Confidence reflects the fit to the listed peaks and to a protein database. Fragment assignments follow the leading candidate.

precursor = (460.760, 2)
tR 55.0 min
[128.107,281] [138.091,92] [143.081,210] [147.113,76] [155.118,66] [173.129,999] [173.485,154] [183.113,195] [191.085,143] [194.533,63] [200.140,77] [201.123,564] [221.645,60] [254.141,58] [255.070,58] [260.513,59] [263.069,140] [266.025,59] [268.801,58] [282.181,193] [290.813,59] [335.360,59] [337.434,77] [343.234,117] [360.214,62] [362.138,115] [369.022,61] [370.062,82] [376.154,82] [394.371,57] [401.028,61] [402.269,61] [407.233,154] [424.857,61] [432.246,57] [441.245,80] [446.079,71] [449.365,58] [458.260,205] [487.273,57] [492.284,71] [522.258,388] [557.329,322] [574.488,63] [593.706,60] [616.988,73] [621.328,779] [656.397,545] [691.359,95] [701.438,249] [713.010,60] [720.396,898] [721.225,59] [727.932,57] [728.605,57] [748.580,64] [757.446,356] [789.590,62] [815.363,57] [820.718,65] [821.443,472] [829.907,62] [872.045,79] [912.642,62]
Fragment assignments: 147.11 [y_1 +K] | 407.23 [y_3 +M[Oxidation]L] | 522.26 [y_4 +D] | 621.33 [y_5 +V] | 720.40 [y_6 +V] | 821.44 [y_7 +T] | 201.12 [b_2 +VT] | 343.23 [y_3-CH4SO] | 458.26 [y_4-CH4SO] | 557.33 [y_5-CH4SO] | 656.40 [y_6-CH4SO] | 757.45 [y_7-CH4SO] | 183.11 [b_2-H2O] | 282.18 [b_3-H2O] | 173.13 [a_2] | 263.07 [int(DM[Oxidation])] | 362.14 [int(VDM[Oxidation])] | 376.15 [int(DM[Oxidation]L)]
Best match: VTVVDM[Oxidation]LK
Probability: 99%
Modifications: oxidation on M6
Formula: C40H73N9O13S
Explained intensity: 64%
From protein: valine--tRNA ligase (CHLRE_12g537100v5, A0A2K3D577)
Protein positions: 659-666
Organism: Chlamydomonas reinhardtii

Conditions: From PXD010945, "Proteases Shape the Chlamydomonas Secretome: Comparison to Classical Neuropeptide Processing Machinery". Sample: Chlamydomonas reinhardtii. Sample conditions: material: soluble secretome of mating gametes; extract: SDS-PAGE gel slice, tryptic digest. Cleavage enzyme: trypsin. Data acquired on Orbitrap Fusion.